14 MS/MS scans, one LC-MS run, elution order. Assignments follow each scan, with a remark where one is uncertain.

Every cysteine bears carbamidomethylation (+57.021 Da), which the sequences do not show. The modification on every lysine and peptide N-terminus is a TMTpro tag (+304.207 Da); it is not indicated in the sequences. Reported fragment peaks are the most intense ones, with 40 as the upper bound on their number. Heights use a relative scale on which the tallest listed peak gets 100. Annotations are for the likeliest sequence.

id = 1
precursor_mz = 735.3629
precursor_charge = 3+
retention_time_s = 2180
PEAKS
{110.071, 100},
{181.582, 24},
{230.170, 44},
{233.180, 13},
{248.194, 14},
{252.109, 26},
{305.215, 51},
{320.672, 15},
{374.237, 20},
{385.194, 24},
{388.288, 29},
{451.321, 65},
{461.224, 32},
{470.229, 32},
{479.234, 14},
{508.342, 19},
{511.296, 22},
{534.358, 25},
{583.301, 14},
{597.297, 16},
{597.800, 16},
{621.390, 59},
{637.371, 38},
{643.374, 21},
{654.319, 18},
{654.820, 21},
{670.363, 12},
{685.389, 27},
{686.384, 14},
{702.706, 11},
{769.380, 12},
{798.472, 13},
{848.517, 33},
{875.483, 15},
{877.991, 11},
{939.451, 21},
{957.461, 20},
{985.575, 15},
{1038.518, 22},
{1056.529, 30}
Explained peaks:
- y1, 451.321
- y3, 685.389
- y4, 798.472
- y2-CH4SO, 534.358
- y3-CH4SO, 621.390
- y5-CH4SO, 848.517
- y6-CH4SO, 985.575
- b2-H3PO4, 511.296
- b3-H3PO4++, 320.672
- b4-H3PO4, 769.380
- b4-H3PO4++, 385.194
- b6-H3PO4, 957.461
- b6-H3PO4++, 479.234
- b7-H3PO4, 1056.529
- b8-H3PO4++, 597.297
- b9-H3PO4++, 654.319
- imm H, 110.071
- whole tag, 305.215
- b8-H3PO4++ isotope, 597.800
- b9-H3PO4++ isotope, 654.820
Possible peptides: {"S(ph)HEETSVHNLSM(ox)K picked at isotope +1": 0.98}
Order not shown by the fragments: S1-N9, S11-M12

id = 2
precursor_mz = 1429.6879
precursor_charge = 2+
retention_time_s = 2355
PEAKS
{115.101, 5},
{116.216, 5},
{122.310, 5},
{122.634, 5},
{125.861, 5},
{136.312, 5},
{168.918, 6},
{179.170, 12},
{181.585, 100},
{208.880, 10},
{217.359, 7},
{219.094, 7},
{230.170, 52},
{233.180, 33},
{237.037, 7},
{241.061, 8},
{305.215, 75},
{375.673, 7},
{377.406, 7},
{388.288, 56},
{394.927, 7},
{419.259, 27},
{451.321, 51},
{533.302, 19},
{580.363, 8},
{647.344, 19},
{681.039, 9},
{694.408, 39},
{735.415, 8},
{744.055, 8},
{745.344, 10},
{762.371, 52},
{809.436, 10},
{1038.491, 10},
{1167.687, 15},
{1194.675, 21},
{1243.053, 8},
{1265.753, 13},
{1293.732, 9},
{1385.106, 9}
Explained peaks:
- y1, 451.321
- y2, 580.363
- y3, 694.408
- y4, 809.436
- b1, 419.259
- b2, 533.302
- b3, 647.344
- b4, 762.371
- b5, 1194.675
- y6-H3PO4, 1038.491
- b4-NH3, 745.344
- whole tag, 305.215
Possible peptides: {"NNNDKVENANCS(ph)DNEK picked at isotope +1": 0.98}
Order not shown by the fragments: V6-S12

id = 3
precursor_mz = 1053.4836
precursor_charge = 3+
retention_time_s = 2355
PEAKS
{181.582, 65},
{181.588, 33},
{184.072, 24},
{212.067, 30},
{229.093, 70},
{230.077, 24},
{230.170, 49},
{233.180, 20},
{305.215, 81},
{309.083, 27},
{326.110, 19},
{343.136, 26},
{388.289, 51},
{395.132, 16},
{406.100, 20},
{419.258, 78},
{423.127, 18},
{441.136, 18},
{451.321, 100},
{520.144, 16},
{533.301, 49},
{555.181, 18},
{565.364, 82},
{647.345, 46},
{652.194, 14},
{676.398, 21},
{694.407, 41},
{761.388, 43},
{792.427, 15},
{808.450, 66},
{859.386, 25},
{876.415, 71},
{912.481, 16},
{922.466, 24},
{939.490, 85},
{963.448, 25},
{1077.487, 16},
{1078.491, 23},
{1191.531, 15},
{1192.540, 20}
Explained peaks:
- y1, 451.321
- y2, 565.364
- y3, 694.407
- y4, 808.450
- y5, 939.490
- b1, 419.258
- b2, 533.301
- b3, 647.345
- b4, 761.388
- b5, 876.415
- b6, 963.448
- b7, 1077.487
- b8, 1191.531
- y3-H2O, 676.398
- y5-NH3, 922.466
- b5-NH3, 859.386
- internal NN, 229.093
- internal ND, 230.077
- internal NNN, 343.136
- whole tag, 305.215
- b7 isotope, 1078.491
- b8 isotope, 1192.540
Possible peptides: {"NNNNDSNNNNDNNNNNIMNENK picked at isotope +2": 0.85, "anything else": 0.15}
Order not shown by the fragments: N9-I17

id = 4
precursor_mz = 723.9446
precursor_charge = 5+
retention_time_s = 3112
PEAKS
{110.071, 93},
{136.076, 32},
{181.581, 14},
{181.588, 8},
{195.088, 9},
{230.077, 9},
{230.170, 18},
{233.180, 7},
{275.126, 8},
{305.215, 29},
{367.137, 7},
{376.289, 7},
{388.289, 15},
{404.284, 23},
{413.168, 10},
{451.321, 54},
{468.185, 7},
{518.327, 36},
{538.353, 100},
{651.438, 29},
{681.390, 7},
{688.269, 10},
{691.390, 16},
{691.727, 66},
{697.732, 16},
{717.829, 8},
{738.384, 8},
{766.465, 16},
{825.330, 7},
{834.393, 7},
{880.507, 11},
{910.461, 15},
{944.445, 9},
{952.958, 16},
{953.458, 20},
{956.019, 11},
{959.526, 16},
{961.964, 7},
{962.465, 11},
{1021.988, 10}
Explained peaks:
- y1, 451.321
- y2, 538.353
- y3, 651.438
- y4, 766.465
- y5, 880.507
- y10++, 738.384
- b1, 404.284
- b2, 518.327
- b3, 681.390
- b5, 910.461
- b14-H3PO4++, 952.958
- a1, 376.289
- internal HG, 195.088
- internal ND, 230.077
- internal HH, 275.126
- internal HND, 367.137
- internal THND, 468.185
- imm H, 110.071
- imm Y, 136.076
- whole tag, 305.215
- b14-H3PO4++ isotope, 953.458
Possible peptides: {"VNYNDSINRS(ph)PNEDHHGYTHNDLSK picked at isotope +1": 0.65, "VNYNDS(ph)INRSPNEDHHGYTHNDLSK picked at isotope +1": 0.25}
These differ only in where the modification sits.

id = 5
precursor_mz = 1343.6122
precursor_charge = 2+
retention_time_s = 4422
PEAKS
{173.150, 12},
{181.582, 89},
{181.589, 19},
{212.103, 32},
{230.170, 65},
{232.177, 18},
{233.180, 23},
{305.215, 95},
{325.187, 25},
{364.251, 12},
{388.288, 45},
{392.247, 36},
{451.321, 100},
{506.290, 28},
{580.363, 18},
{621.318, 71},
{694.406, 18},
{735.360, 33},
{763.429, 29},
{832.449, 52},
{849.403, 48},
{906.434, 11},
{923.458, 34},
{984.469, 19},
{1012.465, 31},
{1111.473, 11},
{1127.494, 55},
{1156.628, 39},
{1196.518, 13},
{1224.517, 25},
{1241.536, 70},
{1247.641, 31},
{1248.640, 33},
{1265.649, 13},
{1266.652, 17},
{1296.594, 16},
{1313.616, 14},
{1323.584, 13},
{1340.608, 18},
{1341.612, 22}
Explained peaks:
- y1, 451.321
- y2, 580.363
- y3, 694.406
- b1, 392.247
- b2, 506.290
- b3, 621.318
- b4, 735.360
- b5, 849.403
- b6, 1012.465
- b7, 1127.494
- b8, 1241.536
- b9, 1340.608
- y4-H3PO4, 763.429
- y5-H3PO4, 923.458
- y8-H3PO4, 1247.641
- b8-NH3, 1224.517
- b9-NH3, 1323.584
- a1, 364.251
- a6, 984.469
- internal PN, 212.103
- internal PNI, 325.187
- whole tag, 305.215
- y8-H3PO4 isotope, 1248.640
- b9 isotope, 1341.612
Possible peptides: {"SNDNNYDNVPNICS(ph)NEK picked at isotope +1": 0.99}
Order not shown by the fragments: P10-S14

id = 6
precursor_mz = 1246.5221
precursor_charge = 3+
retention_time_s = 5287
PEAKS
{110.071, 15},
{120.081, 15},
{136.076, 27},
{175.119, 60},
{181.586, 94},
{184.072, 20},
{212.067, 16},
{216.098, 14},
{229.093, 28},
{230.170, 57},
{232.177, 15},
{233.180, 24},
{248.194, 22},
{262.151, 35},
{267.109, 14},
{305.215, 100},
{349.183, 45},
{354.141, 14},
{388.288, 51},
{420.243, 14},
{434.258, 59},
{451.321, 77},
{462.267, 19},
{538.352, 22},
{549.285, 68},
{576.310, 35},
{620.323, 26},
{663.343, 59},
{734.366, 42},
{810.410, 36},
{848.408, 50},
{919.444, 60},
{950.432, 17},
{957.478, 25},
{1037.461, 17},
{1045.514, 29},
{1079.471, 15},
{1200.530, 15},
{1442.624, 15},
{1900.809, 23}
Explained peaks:
- y1, 175.119
- y2, 262.151
- y3, 349.183
- y4, 462.267
- y5, 576.310
- y6, 663.343
- y7, 810.410
- y8, 957.478
- b1, 434.258
- b2, 549.285
- b3, 620.323
- b4, 734.366
- b5, 848.408
- b6, 919.444
- b7, 1079.471
- internal NT, 216.098
- internal NN, 229.093
- imm F, 120.081
- whole tag, 305.215
Possible peptides: {"EDANNACT(ph)NNNNNNNTSSGTSNSFFSNLSSR picked at isotope +1": 0.20, "EDANNACTNNNNNNNTSSGTSNS(ph)FFSNLSSR picked at isotope +1": 0.15, "EDANNACTNNNNNNNTSSGTS(ph)NSFFSNLSSR picked at isotope +1": 0.15, "EDANNACTNNNNNNNTS(ph)SGTSNSFFSNLSSR picked at isotope +1": 0.15, "anything else": 0.35}
These differ only in where the modification sits.

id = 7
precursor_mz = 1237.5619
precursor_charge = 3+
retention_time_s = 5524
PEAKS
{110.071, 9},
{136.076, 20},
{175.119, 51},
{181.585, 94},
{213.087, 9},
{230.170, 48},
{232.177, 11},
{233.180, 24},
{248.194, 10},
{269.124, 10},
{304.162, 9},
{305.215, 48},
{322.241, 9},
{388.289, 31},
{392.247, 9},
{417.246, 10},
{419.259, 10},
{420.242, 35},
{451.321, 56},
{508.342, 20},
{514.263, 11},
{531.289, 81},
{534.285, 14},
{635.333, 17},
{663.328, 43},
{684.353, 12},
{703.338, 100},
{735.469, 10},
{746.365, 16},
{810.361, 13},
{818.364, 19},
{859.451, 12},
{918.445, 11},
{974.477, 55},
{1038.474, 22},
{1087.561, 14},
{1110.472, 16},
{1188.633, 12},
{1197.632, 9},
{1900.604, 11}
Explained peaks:
- y1, 175.119
- y2, 304.162
- y3, 417.246
- y4, 531.289
- y6, 703.338
- y7, 818.364
- y9, 1110.472
- b1, 420.242
- b2, 534.285
- b3, 663.328
- b4, 810.361
- b6, 1038.474
- y4-NH3, 514.263
- b4-CH4SO, 746.365
- b5-CH4SO, 859.451
- b6-CH4SO, 974.477
- b7-CH4SO, 1087.561
- a1, 392.247
- a3, 635.333
- imm Y, 136.076
- whole tag, 305.215
Possible peptides: {"DNEM(ox)LDITS(ph)VGANDEYKYEDGDNLER picked at isotope +1": 0.45, "DNEM(ox)LDIT(ph)SVGANDEYKYEDGDNLER picked at isotope +1": 0.35, "DNEM(ox)LDITSVGANDEY(ph)KYEDGDNLER picked at isotope +1": 0.05, "anything else": 0.15}
These differ only in where the modification sits.

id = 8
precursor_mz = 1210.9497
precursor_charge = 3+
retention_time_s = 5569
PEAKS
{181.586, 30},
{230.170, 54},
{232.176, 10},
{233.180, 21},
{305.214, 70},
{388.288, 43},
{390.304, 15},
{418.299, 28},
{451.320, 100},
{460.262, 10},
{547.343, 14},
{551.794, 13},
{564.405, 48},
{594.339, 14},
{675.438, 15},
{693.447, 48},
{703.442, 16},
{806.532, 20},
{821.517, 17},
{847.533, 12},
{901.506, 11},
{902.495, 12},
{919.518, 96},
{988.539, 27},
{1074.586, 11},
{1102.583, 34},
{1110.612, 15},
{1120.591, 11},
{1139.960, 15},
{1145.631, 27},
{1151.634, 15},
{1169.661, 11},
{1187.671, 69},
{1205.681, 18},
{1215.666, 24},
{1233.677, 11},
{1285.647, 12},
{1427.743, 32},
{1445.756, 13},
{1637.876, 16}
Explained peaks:
- y1, 451.320
- y2, 564.405
- y3, 693.447
- y4, 806.532
- b1, 418.299
- b2, 547.343
- b3, 703.442
- b5, 919.518
- b5++, 460.262
- y3-H2O, 675.438
- b5-H2O, 901.506
- b5-NH3, 902.495
- b6-H3PO4, 988.539
- b7-H3PO4, 1102.583
- b7-H3PO4++, 551.794
- b10-H3PO4, 1427.743
- a1, 390.304
- whole tag, 305.214
Possible peptides: {"IERTDS(ph)NIPDS(ph)NENVENKIEIK picked at isotope +1": 0.90}
Order not shown by the fragments: T4-D5, S6-K18

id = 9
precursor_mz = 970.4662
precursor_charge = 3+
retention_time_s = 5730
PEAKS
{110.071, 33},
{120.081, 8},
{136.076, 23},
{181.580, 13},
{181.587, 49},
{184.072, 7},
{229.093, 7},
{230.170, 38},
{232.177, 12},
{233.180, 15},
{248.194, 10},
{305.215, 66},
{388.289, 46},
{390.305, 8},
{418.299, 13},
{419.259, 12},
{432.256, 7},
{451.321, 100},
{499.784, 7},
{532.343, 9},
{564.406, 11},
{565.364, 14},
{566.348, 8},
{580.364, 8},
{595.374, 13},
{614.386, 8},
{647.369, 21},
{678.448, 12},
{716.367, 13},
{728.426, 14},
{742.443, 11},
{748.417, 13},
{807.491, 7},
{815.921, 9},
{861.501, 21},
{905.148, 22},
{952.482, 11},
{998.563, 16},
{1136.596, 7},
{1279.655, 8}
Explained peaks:
- y1, 451.321
- y2, 564.406
- y3, 678.448
- y4, 807.491
- b1, 418.299
- b2, 532.343
- b3, 647.369
- b4, 748.417
- b5, 861.501
- b6, 998.563
- b6++, 499.784
- a1, 390.305
- imm H, 110.071
- imm F, 120.081
- whole tag, 305.215
Possible peptides: {"INDTLHIS(ph)NEHS(ph)FEENIK picked at isotope +1": 0.98}
Order not shown by the fragments: I7-E14

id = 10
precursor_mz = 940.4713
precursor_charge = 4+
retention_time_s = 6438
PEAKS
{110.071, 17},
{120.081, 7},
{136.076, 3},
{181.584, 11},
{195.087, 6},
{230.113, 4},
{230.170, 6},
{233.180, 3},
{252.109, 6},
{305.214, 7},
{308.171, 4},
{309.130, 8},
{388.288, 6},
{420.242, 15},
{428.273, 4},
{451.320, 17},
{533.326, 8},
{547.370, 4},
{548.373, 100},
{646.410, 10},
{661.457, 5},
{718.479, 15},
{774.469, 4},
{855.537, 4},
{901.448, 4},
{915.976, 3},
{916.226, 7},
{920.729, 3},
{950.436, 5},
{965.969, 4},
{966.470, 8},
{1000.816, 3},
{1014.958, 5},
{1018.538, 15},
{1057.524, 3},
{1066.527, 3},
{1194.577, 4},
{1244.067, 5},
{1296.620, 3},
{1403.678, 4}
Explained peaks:
- y1, 451.320
- y2, 548.373
- y3, 661.457
- y4, 718.479
- y5, 855.537
- y5++, 428.273
- b1, 420.242
- b2, 533.326
- b3, 646.410
- b4, 774.469
- b6, 1018.538
- b14++, 950.436
- b15++, 1014.958
- b14-H3PO4++, 901.448
- b15-H3PO4++, 965.969
- b19-H3PO4++, 1194.577
- b21-H3PO4++, 1296.620
- internal HG, 195.087
- internal TQ, 230.113
- internal NH, 252.109
- internal HGI, 308.171
- internal NHG, 309.130
- imm H, 110.071
- imm F, 120.081
- whole tag, 305.214
- b15-H3PO4++ isotope, 966.470
Possible peptides: {"DLLQEDLGGSRS(ph)EDEVTQEFGVNHGIPK picked at isotope +1": 0.50, "DLLQEDLGGS(ph)RSEDEVTQEFGVNHGIPK picked at isotope +1": 0.45}
These differ only in where the modification sits.

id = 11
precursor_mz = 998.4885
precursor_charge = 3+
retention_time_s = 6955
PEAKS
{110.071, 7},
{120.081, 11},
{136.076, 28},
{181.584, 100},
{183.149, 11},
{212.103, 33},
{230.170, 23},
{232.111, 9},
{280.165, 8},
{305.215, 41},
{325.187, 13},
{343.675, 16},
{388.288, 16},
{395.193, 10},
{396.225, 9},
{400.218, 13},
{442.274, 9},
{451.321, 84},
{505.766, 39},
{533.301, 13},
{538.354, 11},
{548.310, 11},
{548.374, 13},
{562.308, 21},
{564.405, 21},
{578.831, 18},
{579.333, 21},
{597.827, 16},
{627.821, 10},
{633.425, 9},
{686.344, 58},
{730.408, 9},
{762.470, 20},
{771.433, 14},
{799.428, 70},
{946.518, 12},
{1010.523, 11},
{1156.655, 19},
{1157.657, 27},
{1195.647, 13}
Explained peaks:
- y1, 451.321
- y2, 564.405
- b1, 442.274
- b3, 686.344
- b3++, 343.675
- b4, 799.428
- b4++, 400.218
- b6, 1010.523
- b6++, 505.766
- b7++, 562.308
- b8++, 597.827
- y3-H3PO4, 633.425
- y4-H3PO4, 762.470
- y8-H3PO4++, 627.821
- a4, 771.433
- internal PN, 212.103
- internal IPN, 325.187
- internal PNIA, 396.225
- imm H, 110.071
- whole tag, 305.215
Possible peptides: {"HEDIPNIASCVVPLS(ph)DES(ph)LK picked at isotope +2": 0.80, "HEDIPNIAS(ph)CVVPLSDES(ph)LK picked at isotope +2": 0.15}
These differ only in where the modification sits.

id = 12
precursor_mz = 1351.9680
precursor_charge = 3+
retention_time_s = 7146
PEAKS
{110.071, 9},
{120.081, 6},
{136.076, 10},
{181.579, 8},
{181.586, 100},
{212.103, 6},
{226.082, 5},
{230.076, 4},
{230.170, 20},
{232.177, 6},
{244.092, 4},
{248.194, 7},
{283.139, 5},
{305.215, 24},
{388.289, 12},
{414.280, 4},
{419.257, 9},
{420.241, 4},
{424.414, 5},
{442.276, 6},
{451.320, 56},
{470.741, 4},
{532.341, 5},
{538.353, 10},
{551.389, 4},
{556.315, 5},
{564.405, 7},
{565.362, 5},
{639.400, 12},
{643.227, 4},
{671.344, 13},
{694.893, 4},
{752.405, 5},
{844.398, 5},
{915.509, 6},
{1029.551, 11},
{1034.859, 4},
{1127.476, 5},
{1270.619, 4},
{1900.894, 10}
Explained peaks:
- y1, 451.320
- y2, 538.353
- y3, 639.400
- y5, 915.509
- y6, 1029.551
- b1, 442.276
- b2, 556.315
- b3, 671.344
- b7++, 694.893
- b8++, 752.405
- a1, 414.280
- imm H, 110.071
- imm F, 120.081
- whole tag, 305.215
Possible peptides: {"HNDGDKIDEQM(ox)S(ph)DINS(ph)VDLINEFTSK picked at isotope +1": 0.40, "HNDGDKIDEQM(ox)S(ph)DIN(deam)S(ph)VDLINEFTSK": 0.35, "HNDGDKIDEQ(deam)M(ox)S(ph)DINS(ph)VDLINEFTSK": 0.10, "anything else": 0.15}
The extra dalton could be deamidation or an isotope peak.

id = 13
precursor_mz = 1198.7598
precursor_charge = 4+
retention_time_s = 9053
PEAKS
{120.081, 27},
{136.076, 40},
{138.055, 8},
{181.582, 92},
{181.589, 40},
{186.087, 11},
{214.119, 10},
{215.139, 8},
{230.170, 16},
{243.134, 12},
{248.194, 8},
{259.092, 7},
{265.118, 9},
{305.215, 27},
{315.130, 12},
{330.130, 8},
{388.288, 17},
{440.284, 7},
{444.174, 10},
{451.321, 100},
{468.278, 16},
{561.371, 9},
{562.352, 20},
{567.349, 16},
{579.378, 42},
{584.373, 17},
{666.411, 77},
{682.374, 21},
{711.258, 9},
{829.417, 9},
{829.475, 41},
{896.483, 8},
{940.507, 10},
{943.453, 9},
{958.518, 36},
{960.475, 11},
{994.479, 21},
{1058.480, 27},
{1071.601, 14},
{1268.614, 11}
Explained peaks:
- y1, 451.321
- y2, 579.378
- y3, 666.411
- y4, 829.475
- y5, 958.518
- y6, 1071.601
- b1, 468.278
- b2, 567.349
- b3, 682.374
- y2-H2O, 561.371
- y2-NH3, 562.352
- y5-H2O, 940.507
- a1, 440.284
- internal EI-CO, 215.139
- internal EI, 243.134
- internal EE, 259.092
- internal YT, 265.118
- internal AEE, 330.130
- imm F, 120.081
- imm Y, 136.076
- whole tag, 305.215
Possible peptides: {"YVDMNDPIY(ph)DS(ph)EIEDENCFYTVVN(deam)AEEIEYSQK picked at isotope +1": 0.20, "YVDMNDPIY(ph)DS(ph)EIEDEN(deam)CFYTVVNAEEIEYSQK picked at isotope +1": 0.20, "YVDMN(deam)DPIY(ph)DS(ph)EIEDENCFYTVVNAEEIEYSQK picked at isotope +1": 0.20, "YVDMNDPIY(ph)DS(ph)EIEDENCFYTVVNAEEIEYSQK picked at isotope +2": 0.10, "anything else": 0.30}
The extra dalton could be deamidation or an isotope peak.

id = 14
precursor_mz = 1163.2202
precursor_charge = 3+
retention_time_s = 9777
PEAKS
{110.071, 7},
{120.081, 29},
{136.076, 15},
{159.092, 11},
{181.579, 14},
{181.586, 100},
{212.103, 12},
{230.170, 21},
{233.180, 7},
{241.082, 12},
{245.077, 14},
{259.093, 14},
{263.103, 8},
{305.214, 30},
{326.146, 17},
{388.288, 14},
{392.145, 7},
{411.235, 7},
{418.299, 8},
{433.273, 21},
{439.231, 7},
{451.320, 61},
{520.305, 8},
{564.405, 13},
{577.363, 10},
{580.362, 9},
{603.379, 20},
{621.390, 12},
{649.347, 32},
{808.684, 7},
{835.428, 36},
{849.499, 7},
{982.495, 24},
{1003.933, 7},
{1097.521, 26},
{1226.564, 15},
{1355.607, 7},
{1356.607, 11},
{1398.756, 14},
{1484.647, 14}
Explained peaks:
- y1, 451.320
- b1, 433.273
- b2, 520.305
- b3, 649.347
- b4, 835.428
- b5, 982.495
- b6, 1097.521
- b7, 1226.564
- b8, 1355.607
- b9, 1484.647
- y3-H3PO4, 621.390
- y5-H3PO4, 849.499
- internal PN, 212.103
- internal EE-H2O, 241.082
- internal DE, 245.077
- internal EE, 259.093
- internal FD, 263.103
- internal PNN, 326.146
- internal FDE, 392.145
- internal LPNN, 439.231
- imm F, 120.081
- imm W, 159.092
- whole tag, 305.214
- b8 isotope, 1356.607
Possible peptides: {"QSEWFDEEEIFDLPNNLEDITS(ph)K picked at isotope +1": 0.85, "QSEWFDEEEIFDLPNNLEDIT(ph)SK picked at isotope +1": 0.10}
These differ only in where the modification sits.
Order not shown by the fragments: I10-S22

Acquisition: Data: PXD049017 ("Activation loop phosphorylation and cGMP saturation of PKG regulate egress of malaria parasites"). The sample under study is from Plasmodium falciparum 3D7. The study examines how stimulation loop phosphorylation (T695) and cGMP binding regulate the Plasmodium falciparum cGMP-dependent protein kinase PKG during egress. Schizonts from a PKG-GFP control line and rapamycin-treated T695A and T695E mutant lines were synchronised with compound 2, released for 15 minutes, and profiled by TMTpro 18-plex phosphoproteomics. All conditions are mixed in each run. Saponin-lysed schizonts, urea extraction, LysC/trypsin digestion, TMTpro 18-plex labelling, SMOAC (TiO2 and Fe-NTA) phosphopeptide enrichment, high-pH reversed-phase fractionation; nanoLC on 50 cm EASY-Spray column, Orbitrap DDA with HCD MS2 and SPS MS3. Recorded for this sample: strain: 3D7; material: schizonts; treatment: compound 2 for 2 h then washout for 15 min; extract: phosphopeptides (SMOAC TiO2 and Fe-NTA), high pH reversed-phase fraction; tmt mix: PKG-GFP control, pkg T695A and pkg T695E lines (rapamycin treated), 3 biological x 2 technical replicates; fraction: 4. Enzyme used for proteolysis: trypsin. MS/MS on Orbitrap Eclipse, fragmentation by HCD.